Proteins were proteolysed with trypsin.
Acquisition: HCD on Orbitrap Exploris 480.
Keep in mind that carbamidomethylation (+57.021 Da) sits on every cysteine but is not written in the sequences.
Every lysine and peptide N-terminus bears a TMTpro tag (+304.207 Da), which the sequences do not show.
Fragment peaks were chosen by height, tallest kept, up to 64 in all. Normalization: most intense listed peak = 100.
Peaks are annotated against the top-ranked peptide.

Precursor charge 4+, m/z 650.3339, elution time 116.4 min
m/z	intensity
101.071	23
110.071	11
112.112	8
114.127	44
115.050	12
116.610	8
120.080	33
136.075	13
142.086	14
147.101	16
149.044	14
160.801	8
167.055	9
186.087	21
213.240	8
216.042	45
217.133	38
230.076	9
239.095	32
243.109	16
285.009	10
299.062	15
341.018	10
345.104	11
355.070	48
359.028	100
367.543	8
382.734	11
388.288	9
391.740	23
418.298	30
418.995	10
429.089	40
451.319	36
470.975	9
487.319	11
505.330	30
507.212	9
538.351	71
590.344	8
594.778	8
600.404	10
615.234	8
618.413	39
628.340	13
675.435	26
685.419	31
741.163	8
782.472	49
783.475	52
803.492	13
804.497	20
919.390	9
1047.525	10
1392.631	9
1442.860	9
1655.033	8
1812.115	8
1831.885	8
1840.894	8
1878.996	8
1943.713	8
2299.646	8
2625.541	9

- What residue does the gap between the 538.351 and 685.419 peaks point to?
  It works out to 147.068, which fits phenylalanine (F) (residue mass 147.068).

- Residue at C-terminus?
  K = lysine.

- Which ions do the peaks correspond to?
  451.319: y1; 538.351: y2; 685.419: y3; 782.472: y4; 391.740: y4++; 418.298: b1; 505.330: b2; 618.413: b3; 675.435: b4; 803.492: b5; 382.734: y4-H2O++; 487.319: b2-H2O; 600.404: b3-H2O; 186.087: internal AGG; 243.109: internal GGQ; 345.104: internal DND; 101.071: Imm-Q; 120.080: Imm-F; 136.075: Imm-Y; 216.042: Imm-Y(ph)

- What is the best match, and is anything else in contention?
  LSLGQY[+79.9663]DNDAGGQLPFSK
Assignment confidence: high, 99%